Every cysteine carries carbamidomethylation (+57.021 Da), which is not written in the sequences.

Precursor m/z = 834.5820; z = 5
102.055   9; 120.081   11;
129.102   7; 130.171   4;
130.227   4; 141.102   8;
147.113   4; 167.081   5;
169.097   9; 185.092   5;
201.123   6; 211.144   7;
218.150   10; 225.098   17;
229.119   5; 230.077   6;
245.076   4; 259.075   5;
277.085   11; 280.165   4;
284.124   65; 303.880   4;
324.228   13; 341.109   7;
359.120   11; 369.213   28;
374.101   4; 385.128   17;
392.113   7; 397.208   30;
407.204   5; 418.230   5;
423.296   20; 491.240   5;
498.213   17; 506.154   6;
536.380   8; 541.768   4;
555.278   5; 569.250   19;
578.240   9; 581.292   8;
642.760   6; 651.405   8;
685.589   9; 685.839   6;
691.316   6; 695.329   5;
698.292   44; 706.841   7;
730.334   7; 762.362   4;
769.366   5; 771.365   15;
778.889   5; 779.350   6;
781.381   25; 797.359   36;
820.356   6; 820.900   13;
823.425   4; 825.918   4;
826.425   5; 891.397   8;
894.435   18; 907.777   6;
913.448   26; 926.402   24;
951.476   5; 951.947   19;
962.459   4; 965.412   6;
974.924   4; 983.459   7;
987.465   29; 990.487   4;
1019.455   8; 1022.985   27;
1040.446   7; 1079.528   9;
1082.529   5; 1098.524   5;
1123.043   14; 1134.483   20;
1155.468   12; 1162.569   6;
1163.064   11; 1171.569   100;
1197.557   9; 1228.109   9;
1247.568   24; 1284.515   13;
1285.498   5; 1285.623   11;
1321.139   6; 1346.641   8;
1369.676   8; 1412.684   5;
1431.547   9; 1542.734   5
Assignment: SHCIAEVENDEM[Oxidation]PADLPSLAADFVESKDVCKNYAEAK
Confidence: 99%
Mods: oxidation on M12
Formula: C176H274N46O65S3
Intensity explained: 80%
Bond coverage: 33 of 36
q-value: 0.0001
From protein: Albumin (ALB, P02768)
Organism: Homo sapiens
Precursor neutral mass: 4167.874 Da
Interpreted peaks:
147.113: y(1) +K
218.150: y(2) +A
418.230: y(4) +AE
581.292: y(5) +Y
695.329: y(6) +N
823.425: y(7) +K
983.459: y(8) +C
1082.529: y(9) +V
541.768: y(9)++
1197.557: y(10) +D
1412.684: y(12) +SK
706.841: y(12)++
771.365: y(13)++ +E
820.900: y(14)++ +V
894.435: y(15)++ +F
951.947: y(16)++ +D
987.465: y(17)++ +A
1022.985: y(18)++ +A
1079.528: y(19)++ +L
1123.043: y(20)++ +S
1171.569: y(21)++ +P
781.381: y(21)+++
1228.109: y(22)++ +L
1285.623: y(23)++ +D
1321.139: y(24)++ +A
1369.676: y(25)++ +P
913.448: y(25)+++
962.459: y(26)+++ +M[Oxidation]
225.098: b(2) +SH
385.128: b(3) +C
498.213: b(4) +I
569.250: b(5) +A
698.292: b(6) +E
797.359: b(7) +V
926.402: b(8) +E
1040.446: b(9) +N
1155.468: b(10) +D
578.240: b(10)++
1284.515: b(11) +E
642.760: b(11)++
1431.547: b(12) +M[Oxidation]
129.102: y(1)-H2O
201.123: y(2)-NH3
762.362: y(13)-H2O++
1162.569: y(21)-H2O++
1163.064: y(21)-NH3++
779.350: b(7)-H2O
769.366: a(7)
141.102: int(PA-CO)
167.081: int(PS-H2O)
169.097: int(PA)
185.092: int(PS)
211.144: int(LP)
229.119: int(EV)
230.077: int(ND)
245.076: int(DE)
259.075: int(EM[Oxidation]-H2O)
277.085: int(EM[Oxidation])
284.124: int(PAD)
341.109: int(END-H2O)
359.120: int(END)
369.213: int(PSLA)
374.101: int(DEM[Oxidation]-H2O)
392.113: int(DEM[Oxidation])
397.208: int(PADL)
506.154: int(NDEM[Oxidation])
555.278: int(PSLAAD)
102.055: imm(E)
120.081: imm(F)

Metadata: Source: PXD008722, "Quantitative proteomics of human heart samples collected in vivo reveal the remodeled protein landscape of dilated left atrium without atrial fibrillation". This one is from Homo sapiens. Sample details: material: right atrium biopsy; clinical group: mitral valve regurgitation; fraction: 8. Protease for the digest: trypsin. Spectra from Q Exactive, fragmentation method HCD.